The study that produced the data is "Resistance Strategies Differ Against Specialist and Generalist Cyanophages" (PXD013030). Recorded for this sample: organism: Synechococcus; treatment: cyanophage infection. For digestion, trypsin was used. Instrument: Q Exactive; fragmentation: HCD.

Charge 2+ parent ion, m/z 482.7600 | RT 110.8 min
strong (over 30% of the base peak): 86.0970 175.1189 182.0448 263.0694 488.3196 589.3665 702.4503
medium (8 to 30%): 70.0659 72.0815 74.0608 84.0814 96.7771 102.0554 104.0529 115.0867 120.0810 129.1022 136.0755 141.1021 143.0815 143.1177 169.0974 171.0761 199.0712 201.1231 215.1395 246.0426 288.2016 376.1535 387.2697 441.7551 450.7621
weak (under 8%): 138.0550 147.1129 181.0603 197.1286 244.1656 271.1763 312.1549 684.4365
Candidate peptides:
#1 DM[Oxidation]LTTVLR	99%
PTMs: oxidation on M2
Molecular formula: C40H73N11O14S
Monoisotopic mass: 963.5059 Da
Backbone bonds with an ion: 6 of 7
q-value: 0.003
Order taken from the database: D1-M2
Labelled peaks:
  175.1189 y1
  288.2016 y2
  387.2697 y3
  488.3196 y4
  589.3665 y5
  702.4503 y6
  263.0694 b2
  376.1535 b3
  271.1763 y2-NH3
  684.4365 y6-H2O
  199.0712 b2-CH4SO
  312.1549 b3-CH4SO
  450.7621 precursor-CH4SO++
  197.1286 internal LT-H2O
  201.1231 internal TV
  215.1395 internal LT
  72.0815 V immonium
  74.0608 T immonium
  86.0970 L/I immonium
  104.0529 M immonium